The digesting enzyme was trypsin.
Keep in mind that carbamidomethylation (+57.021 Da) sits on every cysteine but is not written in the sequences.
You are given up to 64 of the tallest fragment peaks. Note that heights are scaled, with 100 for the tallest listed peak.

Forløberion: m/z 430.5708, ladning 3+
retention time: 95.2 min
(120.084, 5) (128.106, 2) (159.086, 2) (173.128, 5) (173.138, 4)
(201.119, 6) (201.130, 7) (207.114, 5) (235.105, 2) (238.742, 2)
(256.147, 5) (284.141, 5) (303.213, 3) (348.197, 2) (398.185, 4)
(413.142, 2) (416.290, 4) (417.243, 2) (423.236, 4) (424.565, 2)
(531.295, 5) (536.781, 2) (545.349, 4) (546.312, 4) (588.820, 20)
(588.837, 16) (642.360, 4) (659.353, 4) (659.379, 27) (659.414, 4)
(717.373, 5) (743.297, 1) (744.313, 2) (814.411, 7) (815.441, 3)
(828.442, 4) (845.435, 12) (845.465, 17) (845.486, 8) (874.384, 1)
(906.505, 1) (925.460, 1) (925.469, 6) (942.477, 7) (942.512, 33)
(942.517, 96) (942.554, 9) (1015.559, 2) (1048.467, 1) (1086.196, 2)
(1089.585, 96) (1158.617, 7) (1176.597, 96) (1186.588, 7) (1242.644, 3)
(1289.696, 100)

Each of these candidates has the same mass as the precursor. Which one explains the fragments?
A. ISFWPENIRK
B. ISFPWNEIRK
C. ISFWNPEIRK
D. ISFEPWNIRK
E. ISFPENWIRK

It's B: ISFPWNEIRK.

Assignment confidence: very high
Ion assignments: y2 303.213; y3 416.290; y4 545.349; y5 659.379; y6 845.465; y6^2 423.236; y7 942.517; y8 1089.585; y9 1176.597; y9^2 588.820; b3 348.197; y5-NH3 642.360; y6-NH3 828.442; y8-NH3^2 536.781; y9-H2O 1158.617; a2 173.128; p-H2O^3 424.565; p 1289.696; internal-PW-CO 256.147; internal-PW 284.141; internal-PWN 398.185; immonium F 120.084